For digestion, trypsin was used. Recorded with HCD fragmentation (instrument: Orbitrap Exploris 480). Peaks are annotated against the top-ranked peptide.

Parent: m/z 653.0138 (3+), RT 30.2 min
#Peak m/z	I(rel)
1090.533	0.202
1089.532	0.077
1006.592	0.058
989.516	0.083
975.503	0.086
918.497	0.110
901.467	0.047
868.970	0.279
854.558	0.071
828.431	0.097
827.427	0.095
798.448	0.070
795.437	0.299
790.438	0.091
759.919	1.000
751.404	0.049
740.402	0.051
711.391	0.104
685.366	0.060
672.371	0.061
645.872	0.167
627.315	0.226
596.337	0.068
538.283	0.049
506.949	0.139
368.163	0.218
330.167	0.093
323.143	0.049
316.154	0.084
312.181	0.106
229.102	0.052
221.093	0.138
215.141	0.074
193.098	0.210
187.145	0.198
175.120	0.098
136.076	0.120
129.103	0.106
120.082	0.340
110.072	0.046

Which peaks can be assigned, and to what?
Imm-H (110.072); Imm-F (120.082); Imm-Y (136.076); y1 (175.120); a2 (193.098); b2 (221.093); internal-PM (229.102); y2 (312.181); b3 (368.163); y10^2+ (596.337); y11^2+ (645.872); y12^2+ (711.391); y13-NH3^2+ (751.404); y13^2+ (759.919); y6-NH3 (790.438); y14^2+ (795.437); y15^2+ (868.970)

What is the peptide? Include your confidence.
* GYFAPMVVVEGIRPEHR (confidence 99%)
Probable second peptide in the scan: TLDFSLPEPER [z=2] - b2 (215.141); b3 (330.167); y5 (627.315); y6 (740.402); y7 (827.427); y9 (1089.532)